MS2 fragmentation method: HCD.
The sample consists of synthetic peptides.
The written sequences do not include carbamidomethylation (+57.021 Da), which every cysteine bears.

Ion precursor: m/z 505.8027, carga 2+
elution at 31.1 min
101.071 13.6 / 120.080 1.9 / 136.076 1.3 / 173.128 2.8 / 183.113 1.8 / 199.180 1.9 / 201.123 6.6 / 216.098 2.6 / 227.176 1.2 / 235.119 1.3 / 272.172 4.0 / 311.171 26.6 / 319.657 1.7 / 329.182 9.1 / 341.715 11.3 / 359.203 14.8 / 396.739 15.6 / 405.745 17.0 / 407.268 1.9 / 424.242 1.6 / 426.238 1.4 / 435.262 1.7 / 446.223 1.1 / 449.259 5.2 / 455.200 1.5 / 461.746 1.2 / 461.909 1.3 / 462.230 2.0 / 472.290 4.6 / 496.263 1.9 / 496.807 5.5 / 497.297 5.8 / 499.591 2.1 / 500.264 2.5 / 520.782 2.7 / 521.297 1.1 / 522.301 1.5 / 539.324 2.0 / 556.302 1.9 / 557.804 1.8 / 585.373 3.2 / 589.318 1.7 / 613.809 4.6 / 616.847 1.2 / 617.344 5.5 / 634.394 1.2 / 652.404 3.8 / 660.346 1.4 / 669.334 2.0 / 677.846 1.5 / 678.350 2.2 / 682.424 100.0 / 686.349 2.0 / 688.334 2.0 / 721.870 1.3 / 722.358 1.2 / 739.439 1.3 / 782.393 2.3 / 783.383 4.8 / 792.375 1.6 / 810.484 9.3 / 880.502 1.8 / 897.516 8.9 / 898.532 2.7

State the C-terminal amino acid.
The residue is arginine (R).

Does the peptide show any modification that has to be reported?
Modifications to report: none.

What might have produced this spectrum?
  ISQPLLSPR, very strong

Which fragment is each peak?
101.071 Imm-Q, 173.128 a2, 183.113 b2-H2O, 199.180 internal LL-CO, 201.123 b2, 216.098 internal SQ, 227.176 internal LL, 272.172 y2, 311.171 b3-H2O, 329.182 b3, 341.715 y6^2+, 359.203 y3, 396.739 y7-H2O^2+, 405.745 y7^2+, 426.238 b4, 449.259 y8^2+, 472.290 y4, 497.297 precursor-NH3^2+, 522.301 b5-NH3, 539.324 b5, 585.373 y5, 634.394 b6-H2O, 652.404 b6, 682.424 y6, 739.439 b7, 810.484 y7, 880.502 y8-NH3, 897.516 y8

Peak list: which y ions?
y2, y3, y4, y5, y6, y7 and y8.

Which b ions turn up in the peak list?
b2, b3, b4, b5, b6 and b7.

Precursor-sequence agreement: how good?
The calculated m/z comes out at 505.8033, for an error of -1.2 ppm.

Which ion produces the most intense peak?
That's y6 at m/z 682.424, in other words the last 6 residues (PLLSPR), charge 1+.